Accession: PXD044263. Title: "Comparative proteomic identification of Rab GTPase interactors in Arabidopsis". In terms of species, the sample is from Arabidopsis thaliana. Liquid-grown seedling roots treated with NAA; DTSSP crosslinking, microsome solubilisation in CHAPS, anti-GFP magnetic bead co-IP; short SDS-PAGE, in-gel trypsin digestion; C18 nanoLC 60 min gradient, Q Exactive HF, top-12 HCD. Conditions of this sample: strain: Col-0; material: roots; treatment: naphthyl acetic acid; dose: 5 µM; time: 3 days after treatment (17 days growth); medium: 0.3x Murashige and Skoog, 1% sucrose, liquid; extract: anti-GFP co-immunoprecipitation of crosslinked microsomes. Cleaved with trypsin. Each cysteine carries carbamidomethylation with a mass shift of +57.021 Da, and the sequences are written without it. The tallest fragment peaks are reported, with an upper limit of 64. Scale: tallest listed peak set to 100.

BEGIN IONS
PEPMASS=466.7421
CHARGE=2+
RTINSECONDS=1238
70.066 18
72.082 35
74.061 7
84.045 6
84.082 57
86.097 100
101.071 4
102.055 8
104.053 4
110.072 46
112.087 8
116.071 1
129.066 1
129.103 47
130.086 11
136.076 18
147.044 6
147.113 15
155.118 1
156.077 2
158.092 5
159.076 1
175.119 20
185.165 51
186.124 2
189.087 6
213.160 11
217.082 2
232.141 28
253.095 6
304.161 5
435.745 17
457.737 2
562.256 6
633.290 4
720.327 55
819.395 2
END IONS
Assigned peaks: 175.12 (y1); 232.14 (y2); 562.26 (y5); 633.29 (y6); 720.33 (y7); 819.40 (y8); 213.16 (b2); 158.09 (y1-NH3); 185.17 (a2); 457.74 (p-H2O 2+); 159.08 (internal-SA); 72.08 (immonium V); 84.05 (immonium Q-NH3); 86.10 (immonium L/I); 101.07 (immonium Q); 112.09 (immonium R-NH3)
Leading candidate: IVSASQDGR
Confidence: 99%
Modified residues: none | Mass error: -2.9 ppm | Intensity explained: 55% | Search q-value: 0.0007 | Neutral mass: 931.470 Da | Order not shown by the fragments: S5-D7